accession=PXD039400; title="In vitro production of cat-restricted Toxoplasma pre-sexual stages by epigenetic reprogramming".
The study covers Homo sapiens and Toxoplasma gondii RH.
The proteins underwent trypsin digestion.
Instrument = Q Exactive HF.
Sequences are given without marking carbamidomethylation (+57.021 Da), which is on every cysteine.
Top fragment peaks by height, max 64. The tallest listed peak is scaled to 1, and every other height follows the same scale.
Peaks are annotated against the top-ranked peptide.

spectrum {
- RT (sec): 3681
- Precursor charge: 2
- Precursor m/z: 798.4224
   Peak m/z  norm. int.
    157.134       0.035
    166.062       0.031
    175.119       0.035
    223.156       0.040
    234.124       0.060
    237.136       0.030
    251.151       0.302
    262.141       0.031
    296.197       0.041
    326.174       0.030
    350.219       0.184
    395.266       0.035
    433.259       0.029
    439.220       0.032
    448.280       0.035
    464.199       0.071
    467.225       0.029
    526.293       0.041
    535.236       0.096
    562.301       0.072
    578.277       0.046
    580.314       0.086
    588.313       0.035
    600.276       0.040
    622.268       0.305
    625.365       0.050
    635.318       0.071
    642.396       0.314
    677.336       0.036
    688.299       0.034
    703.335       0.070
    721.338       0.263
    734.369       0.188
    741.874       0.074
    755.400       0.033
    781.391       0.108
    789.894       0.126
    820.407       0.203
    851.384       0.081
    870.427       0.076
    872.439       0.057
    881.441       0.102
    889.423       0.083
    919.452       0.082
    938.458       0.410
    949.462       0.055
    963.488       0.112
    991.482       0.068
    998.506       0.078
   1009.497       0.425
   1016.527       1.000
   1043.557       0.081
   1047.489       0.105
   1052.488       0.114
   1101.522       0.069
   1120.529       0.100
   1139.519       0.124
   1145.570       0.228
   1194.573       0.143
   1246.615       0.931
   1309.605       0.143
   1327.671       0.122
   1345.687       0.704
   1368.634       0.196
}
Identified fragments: 262.141 [y2], 464.199 [y4], 535.236 [y5], 622.268 [y6], 721.338 [y7], 820.407 [y8], 1016.527 [y10], 1145.570 [y11], 1246.615 [y12], 1345.687 [y13], 741.874 [y14^2], 251.151 [b2], 350.219 [b3], 580.314 [b5], 1327.671 [y13-H2O], 433.259 [b4-H2O], 562.301 [b5-H2O], 223.156 [a2], 237.136 [HV internal], 296.197 [PVV internal], 326.174 [EPV internal], 395.266 [PVVV internal], 467.225 [HVTE internal]
Proposed peptides:
1. LHVTEPVVVSASDDK (very strong, 99%)
Mods: none | Elemental formula: C69H114N18O25 | Theoretical neutral mass: 1594.8203 Da | Precursor mass error: +6.3 ppm | Explained intensity: 54% | Backbone bonds with an ion: 11 of 14 | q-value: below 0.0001 | Observed mass: 1594.830 Da | Order taken from the database: P6-V7, S12-D13, D14-K15
Further peaks fit a co-eluting peptide: QVTQSYWDTNPTR/2 at m/z 798.38, with 175.119 [y1], 588.313 [y5], 703.335 [y6], 889.423 [y7], 1052.488 [y8], 1139.519 [y9]